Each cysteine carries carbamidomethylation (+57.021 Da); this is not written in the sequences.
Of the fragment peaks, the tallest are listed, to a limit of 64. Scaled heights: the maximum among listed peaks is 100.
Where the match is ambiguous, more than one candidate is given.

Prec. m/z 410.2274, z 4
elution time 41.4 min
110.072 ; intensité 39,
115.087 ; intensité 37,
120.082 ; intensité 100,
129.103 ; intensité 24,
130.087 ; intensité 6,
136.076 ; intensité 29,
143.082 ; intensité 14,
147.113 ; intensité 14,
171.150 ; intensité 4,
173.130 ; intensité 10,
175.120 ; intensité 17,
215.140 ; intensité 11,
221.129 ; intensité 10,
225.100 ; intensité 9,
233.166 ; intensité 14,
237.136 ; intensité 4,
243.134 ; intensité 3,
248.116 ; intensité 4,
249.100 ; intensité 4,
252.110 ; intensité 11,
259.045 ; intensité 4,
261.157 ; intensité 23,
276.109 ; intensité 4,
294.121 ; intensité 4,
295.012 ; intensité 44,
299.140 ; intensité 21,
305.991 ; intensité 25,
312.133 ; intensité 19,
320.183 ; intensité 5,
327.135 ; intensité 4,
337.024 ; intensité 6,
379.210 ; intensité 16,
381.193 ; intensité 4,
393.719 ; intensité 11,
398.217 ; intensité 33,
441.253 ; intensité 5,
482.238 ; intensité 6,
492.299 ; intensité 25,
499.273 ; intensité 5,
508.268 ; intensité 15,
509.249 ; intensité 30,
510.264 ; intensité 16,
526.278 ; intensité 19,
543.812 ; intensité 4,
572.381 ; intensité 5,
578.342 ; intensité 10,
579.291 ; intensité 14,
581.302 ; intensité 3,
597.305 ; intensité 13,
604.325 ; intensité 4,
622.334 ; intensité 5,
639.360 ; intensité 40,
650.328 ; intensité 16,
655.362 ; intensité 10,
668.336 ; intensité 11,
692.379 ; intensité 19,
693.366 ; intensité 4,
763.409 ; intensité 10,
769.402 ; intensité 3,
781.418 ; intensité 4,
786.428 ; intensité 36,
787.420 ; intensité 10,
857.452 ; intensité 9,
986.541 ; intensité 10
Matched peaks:
immonium H	110.072
a2	115.087
immonium F	120.082
y1-H2O	129.103
y1-NH3	130.087
b2	143.082
y1	147.113
SH internal	225.100
HV internal	237.136
HN internal	252.110
y2	261.157
SSH-H2O internal	294.121
b4-H2O	299.140
SSH internal	312.133
y5²⁺	320.183
LQH internal	379.210
y3-NH3	381.193
y6²⁺	393.719
y3	398.217
y11³⁺	441.253
y13³⁺	499.273
y4-H2O	508.268
y4-NH3	509.249
y4	526.278
y5-NH3	622.334
y5	639.360
y6-NH3	769.402
y6	786.428
y8	986.541
Suggested sequence: AASSHVVSLFLQHNK (prob. 0.99)
PTMs: none; Calculated mass: 1636.8685 Da; Precursor mass error: +7.3 ppm; Intensity explained: 60%; Cleavages seen: 9 of 14; Order not shown by the fragments: H5-V7, S8-L9

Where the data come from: Species of origin: Homo sapiens. Fragmentation method: HCD.